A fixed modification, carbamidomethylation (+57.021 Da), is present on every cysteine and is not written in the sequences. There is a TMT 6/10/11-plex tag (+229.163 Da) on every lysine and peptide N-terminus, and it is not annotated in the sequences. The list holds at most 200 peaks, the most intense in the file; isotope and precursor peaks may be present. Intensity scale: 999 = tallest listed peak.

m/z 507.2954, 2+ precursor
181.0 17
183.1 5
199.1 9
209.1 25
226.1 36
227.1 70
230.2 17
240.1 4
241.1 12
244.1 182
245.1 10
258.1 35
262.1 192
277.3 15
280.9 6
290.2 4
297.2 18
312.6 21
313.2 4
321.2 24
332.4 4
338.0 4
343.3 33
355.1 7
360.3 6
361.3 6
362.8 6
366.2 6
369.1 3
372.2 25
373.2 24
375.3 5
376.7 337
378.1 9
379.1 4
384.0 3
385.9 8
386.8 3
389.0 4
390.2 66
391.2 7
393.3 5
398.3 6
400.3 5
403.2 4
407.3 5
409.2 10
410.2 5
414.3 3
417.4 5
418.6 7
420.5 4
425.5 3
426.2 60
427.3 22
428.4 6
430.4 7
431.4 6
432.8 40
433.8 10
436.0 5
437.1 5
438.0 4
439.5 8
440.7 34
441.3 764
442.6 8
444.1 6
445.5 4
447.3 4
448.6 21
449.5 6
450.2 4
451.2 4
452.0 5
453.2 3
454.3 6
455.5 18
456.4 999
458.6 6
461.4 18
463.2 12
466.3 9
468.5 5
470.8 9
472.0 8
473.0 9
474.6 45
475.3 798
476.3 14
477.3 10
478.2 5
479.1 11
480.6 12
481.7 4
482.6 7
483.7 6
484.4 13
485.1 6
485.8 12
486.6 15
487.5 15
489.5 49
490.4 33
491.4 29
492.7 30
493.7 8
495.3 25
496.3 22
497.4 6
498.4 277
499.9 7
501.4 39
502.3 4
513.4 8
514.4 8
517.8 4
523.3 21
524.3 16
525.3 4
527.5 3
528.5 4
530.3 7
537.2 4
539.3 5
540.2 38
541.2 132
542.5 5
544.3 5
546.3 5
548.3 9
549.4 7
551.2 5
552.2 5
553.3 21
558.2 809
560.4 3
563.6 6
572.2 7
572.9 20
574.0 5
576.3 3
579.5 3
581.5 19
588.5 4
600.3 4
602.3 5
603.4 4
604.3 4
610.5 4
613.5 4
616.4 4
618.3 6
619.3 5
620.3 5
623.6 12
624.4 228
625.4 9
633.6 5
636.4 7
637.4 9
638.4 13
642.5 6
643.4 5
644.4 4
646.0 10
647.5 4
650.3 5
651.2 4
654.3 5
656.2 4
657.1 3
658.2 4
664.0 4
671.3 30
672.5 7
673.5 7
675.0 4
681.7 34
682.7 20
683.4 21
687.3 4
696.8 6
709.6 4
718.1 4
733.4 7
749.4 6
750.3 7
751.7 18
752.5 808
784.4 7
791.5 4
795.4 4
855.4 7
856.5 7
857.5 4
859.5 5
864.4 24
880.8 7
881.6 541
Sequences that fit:
- LLPAQEN, 99%
PTMs: only the fixed ones
Formula: C42[13C]4H77N10[15N]O14
Calculated mass: 1012.5756 Da
Error: +0.6 ppm
Protein match: Mitochondrial enolase superfamily member 1 (ENOSF1, Q7L5Y1)
Residues: 437-443
Taxon: Homo sapiens
Order taken from the database: none
Annotation: 244.1: y2-18, 262.1: y2, 343.3: b1, 372.2: y3-18, 390.2: y3, 391.2: y3 M+1, 456.4: b2, 498.4: p-18^2+, 540.2: y5-18, 541.2: y5-17, 553.3: b3, 558.2: y5, 624.4: b4, 625.4: b4 M+1, 671.3: y6, 752.5: b5, 864.4: b6-17, 881.6: b6

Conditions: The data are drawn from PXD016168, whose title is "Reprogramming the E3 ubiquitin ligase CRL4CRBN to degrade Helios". Species sampled: Homo sapiens. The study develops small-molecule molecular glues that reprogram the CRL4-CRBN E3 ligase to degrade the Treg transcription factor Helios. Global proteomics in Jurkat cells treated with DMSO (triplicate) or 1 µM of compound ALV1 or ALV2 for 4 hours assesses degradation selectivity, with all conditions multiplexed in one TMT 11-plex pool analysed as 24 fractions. Experimental condition: run type: fraction series; strain: Jurkat; material: cells; health: T-cell acute lymphoblastic leukemia cell line; time: 4 hours; tmt channels: vehicle (DMSO) x3, ALV1 1 µM, ALV2 1 µM; fraction: 6. Digest: trypsin. Precursors were fragmented using CID; instrument: Orbitrap Fusion Lumos. MS2 resolution: low (0.5 m/z tolerance).